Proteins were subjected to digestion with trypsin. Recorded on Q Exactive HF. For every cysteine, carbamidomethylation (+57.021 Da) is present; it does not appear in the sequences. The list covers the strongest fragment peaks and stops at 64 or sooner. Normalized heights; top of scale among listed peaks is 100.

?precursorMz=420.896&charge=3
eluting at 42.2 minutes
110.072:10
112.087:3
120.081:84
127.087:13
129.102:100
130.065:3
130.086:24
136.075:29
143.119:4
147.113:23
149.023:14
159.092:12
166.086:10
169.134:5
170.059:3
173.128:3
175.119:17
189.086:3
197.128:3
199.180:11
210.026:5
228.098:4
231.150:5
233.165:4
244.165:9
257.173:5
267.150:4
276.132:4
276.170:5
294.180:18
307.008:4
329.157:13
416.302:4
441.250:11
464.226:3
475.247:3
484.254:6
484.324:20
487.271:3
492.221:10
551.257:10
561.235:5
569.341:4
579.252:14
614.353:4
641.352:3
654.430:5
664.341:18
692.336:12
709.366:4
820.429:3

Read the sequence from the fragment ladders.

The neutral mass calculated from the precursor m/z 420.896 and charge 3+ is 1259.666 Da.

From the C-terminus, the y series, with water plus one proton (19.018) as its origin:
y1 147.113: +128.095 = K
y2 294.180: +147.067 = F
y3 441.250: +147.070 = F
y4 569.341: +128.091 = K
From the end of the y ladder to the whole peptide (MH+): 691.33 = a stretch of undetermined residues

b ladder as read from the N-terminus, with a proton (1.007) as the base:
b(n) 329.157: +328.150 = a stretch of undetermined residues
b(n) 492.221: +163.064 = Y
b(n) 579.252: +87.031 = S
b(n) 692.336: +113.084 = L/I
b(n) 820.429: +128.093 = K
Gap between the last b ion and the whole peptide (MH+, less water): 422.23 = a stretch of undetermined residues

What the steps support is {328.150}YSLKFFK; they leave the rest open. Leu and Ile weigh the same, so both are written L.

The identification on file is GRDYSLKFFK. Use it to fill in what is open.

328.150 = GRD (calculated 328.150)
Its calculated mass is 1259.666 Da, and the precursor gives 1259.666.

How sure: 99%
Explained peaks: 147.113 (y1), 294.180 (y2), 441.250 (y3), 569.341 (y4), 329.157 (b3), 492.221 (b4), 579.252 (b5), 692.336 (b6), 820.429 (b7), 484.254 (b8 2+), 129.102 (y1-H2O), 130.086 (y1-NH3), 276.170 (y2-H2O), 475.247 (b8-H2O 2+), 464.226 (a4), 551.257 (a5), 664.341 (a6), 112.087 (Imm-R-NH3), 120.081 (Imm-F), 136.075 (Imm-Y)